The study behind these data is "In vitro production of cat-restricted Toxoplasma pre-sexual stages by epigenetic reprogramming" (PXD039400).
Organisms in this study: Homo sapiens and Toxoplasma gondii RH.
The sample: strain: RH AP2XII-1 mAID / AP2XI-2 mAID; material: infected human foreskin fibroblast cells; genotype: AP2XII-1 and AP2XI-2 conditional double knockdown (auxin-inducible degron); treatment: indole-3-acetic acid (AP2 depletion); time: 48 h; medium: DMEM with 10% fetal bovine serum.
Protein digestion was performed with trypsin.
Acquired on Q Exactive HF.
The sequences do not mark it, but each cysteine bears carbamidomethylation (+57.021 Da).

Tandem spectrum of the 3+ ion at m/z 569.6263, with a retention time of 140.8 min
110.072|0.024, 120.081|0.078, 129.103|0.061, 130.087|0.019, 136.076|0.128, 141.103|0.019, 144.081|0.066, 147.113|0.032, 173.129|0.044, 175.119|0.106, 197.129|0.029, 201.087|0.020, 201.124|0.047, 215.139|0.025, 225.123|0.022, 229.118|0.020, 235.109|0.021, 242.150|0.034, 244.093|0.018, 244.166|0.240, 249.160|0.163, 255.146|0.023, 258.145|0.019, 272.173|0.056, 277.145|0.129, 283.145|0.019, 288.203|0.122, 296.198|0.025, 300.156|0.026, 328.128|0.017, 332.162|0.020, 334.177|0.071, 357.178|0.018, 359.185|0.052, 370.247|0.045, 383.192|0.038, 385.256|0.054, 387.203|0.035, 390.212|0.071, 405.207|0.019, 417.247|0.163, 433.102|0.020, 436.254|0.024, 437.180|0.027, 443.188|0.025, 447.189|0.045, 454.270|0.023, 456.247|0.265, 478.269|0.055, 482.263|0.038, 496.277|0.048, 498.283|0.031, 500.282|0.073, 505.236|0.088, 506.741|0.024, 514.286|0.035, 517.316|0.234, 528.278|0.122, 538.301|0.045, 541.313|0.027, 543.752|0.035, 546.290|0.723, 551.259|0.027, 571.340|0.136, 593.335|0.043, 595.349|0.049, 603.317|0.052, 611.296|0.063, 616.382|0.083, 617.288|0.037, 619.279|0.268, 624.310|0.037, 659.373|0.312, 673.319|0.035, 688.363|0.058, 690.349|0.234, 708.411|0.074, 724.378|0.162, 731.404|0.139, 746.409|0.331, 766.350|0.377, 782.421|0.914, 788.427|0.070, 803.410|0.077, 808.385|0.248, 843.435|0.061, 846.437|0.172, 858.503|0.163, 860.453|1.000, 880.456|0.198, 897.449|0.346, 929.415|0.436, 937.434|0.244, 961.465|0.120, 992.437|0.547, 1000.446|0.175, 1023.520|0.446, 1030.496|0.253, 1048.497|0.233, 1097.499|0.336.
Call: KGLAFVDDDSLEEIR [99%]
Mods: none
Chemical formula: C74H119N19O27
Calculated mass: 1705.8523 Da
Intensity explained: 26%
Backbone bonds with an ion: 11 of 14
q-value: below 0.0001
Fragment matches: 120.081 -> imm. F | 141.103 -> b3-H2O²⁺ | 175.119 -> y1 | 242.150 -> int GLA | 288.203 -> y2 | 370.247 -> b4 | 417.247 -> y3 | 500.282 -> b5-NH3 | 517.316 -> b5 | 528.278 -> y4-H2O | 546.290 -> y4 | 616.382 -> b6 | 659.373 -> y5 | 731.404 -> b7 | 746.409 -> y6 | 846.437 -> b8 | 961.465 -> b9 | 1030.496 -> b10-H2O | 1048.497 -> b10
Probable co-eluting peptide: IYGISFPDPK/2 at m/z 568.80, with 147.113 -> y1 | 244.166 -> y2 | 334.177 -> b3 | 456.247 -> y4 | 603.317 -> y5 | 690.349 -> y6 | 860.453 -> y8 | 1023.520 -> y9